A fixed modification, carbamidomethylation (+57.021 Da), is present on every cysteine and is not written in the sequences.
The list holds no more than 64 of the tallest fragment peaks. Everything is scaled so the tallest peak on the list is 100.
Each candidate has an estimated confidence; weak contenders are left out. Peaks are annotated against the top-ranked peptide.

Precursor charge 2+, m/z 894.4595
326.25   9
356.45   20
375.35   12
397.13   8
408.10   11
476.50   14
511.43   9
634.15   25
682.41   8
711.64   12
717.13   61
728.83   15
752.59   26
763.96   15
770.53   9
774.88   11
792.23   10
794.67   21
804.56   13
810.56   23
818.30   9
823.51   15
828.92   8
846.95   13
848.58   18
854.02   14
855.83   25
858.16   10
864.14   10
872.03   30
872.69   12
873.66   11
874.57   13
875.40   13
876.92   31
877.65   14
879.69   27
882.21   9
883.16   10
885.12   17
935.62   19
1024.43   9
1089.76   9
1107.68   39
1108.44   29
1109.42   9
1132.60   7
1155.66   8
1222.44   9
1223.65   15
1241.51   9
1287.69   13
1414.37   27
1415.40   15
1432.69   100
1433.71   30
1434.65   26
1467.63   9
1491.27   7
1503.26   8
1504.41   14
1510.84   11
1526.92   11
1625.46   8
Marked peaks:
y(3) +LDK 375.35
y(4) +T 476.50
y(8) 848.58
y(9) +S 935.62
y(11) +GD 1107.68
y(12) +D 1222.44
y(14) +PL 1432.69
y(14) 2+ 717.13
y(15) 2+ +A 752.59
b(4) 356.45
b(13) 1241.51
b(16) +ATL 1526.92
b(11)-NH3 1024.43
b(13)-H2O 1223.65
y(14) 13C 1433.71
Candidate: GLNAPLDGDSTLSATLDK
Confidence in the match: firm, 99%
Runners-up: none found
PTMs: none; Theoretical neutral mass: 1786.8949 Da; Precursor mass error: +5.4 ppm; Explained intensity: 36%; Cleavages seen: 10 of 17; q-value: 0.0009; Observed mass: 1786.904 Da

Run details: The sample was prepared from Serendipita vermifera MAFF 305830. Fungal material lysed in SDS buffer, proteins TCA-precipitated, denatured, reduced and trypsin-digested; peptides analysed by two-dimensional LC-MS/MS on an LTQ Orbitrap. The sample: method: 2D LC-MS/MS, LTQ Orbitrap. Digest: trypsin. Fragment m/z values are accurate only to about 0.5.